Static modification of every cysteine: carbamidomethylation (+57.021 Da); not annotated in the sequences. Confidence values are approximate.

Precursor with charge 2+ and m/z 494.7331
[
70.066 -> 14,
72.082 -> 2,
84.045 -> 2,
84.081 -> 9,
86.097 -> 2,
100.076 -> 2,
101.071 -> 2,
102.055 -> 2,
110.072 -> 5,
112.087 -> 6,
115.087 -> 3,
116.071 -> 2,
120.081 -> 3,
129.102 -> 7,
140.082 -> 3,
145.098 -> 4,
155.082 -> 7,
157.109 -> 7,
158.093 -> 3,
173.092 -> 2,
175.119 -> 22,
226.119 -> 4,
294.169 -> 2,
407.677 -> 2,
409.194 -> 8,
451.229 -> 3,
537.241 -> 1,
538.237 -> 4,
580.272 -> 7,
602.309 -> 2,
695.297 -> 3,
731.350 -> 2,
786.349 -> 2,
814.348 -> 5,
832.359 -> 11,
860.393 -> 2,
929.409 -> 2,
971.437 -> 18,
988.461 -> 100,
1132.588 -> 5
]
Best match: RHDEFER (confidence 0.99)
Modifications: none
Chemical formula: C41H61N15O14
Theoretical neutral mass: 987.4522 Da
Explained intensity: 68%
Bond coverage: 5 of 6
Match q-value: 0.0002
Organism: Mus musculus
Order not fixed by the main ion series: F5-E6
Marked peaks: 175.12: y1; 451.23: y3; 580.27: y4; 695.30: y5; 832.36: y6; 294.17: b2; 409.19: b3; 538.24: b4; 814.35: b6; 407.68: b6++; 157.11: y1-H2O; 158.09: y1-NH3; 786.35: a6; 988.46: prec; 84.05: immonium E-H2O; 102.06: immonium E; 110.07: immonium H; 112.09: immonium R-NH3; 120.08: immonium F

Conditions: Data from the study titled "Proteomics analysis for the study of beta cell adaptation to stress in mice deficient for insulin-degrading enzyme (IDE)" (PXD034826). The sample was sourced from Mus musculus. Sample conditions: strain: NOD; material: pancreatic islets. Digest: trypsin. Instrument: timsTOF. Charge deconvolution was applied to those fragments whose charge was readable.